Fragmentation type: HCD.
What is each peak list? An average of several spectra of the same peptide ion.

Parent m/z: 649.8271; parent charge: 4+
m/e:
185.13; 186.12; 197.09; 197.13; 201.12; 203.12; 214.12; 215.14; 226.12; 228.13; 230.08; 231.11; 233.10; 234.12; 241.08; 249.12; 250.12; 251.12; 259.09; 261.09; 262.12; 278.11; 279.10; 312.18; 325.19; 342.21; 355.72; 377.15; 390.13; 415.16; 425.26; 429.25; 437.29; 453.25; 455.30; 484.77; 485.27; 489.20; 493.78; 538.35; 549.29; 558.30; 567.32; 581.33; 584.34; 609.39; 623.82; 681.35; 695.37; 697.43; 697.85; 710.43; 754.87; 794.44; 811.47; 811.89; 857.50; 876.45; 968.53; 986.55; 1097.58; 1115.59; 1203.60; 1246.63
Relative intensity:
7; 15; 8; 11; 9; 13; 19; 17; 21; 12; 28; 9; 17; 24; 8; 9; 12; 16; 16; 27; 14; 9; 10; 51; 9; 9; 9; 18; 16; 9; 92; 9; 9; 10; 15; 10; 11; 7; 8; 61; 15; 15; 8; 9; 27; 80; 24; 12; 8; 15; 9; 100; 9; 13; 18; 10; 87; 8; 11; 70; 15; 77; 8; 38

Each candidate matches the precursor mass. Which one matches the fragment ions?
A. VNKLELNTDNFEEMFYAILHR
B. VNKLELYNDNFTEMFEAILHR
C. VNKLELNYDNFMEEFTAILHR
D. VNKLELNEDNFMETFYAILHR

Selected: C, VNKLELNYDNFMEEFTAILHR. b and y ion matches: 10 for A, 13 for B, 22 for C and 10 for D.

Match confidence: 0.99
Explained peaks: y2+ = 312.18; y3+ = 425.26; y4+ = 538.35; y5+ = 609.39; y6+ = 710.43; y6++ = 355.72; y7+ = 857.50; y7++ = 429.25; y8+ = 986.55; y8++ = 493.78; y9+ = 1115.59; y9++ = 558.30; y10+ = 1246.63; y10++ = 623.82; y13++ = 811.89; b2+ = 214.12; b3+ = 342.21; b4+ = 455.30; b5+ = 584.34; b6+ = 697.43; b7+ = 811.47; b10+ = 1203.60; y8-H2O+ = 968.53; y8-H2O++ = 484.77; y9-H2O+ = 1097.58; y9-H2O++ = 549.29; b2-NH3+ = 197.09; b3-NH3+ = 325.19; b4-H2O+ = 437.29; b5-NH3+ = 567.32; b7-NH3+ = 794.44; a2+ = 186.12; int(AI) = 185.13; int(LN) = 228.13; int(DN) = 230.08; int(FT-H2O) = 231.11; int(ME-CO) = 233.10; int(NF-CO) = 234.12; int(EE-H2O) = 241.08; int(FT) = 249.12; int(NY-CO) = 250.12; int(EE) = 259.09; int(ME) = 261.09; int(NF) = 262.12; int(NY) = 278.11; int(YD) = 279.10; int(DNF) = 377.15; int(MEE) = 390.13; int(NKLE) = 485.27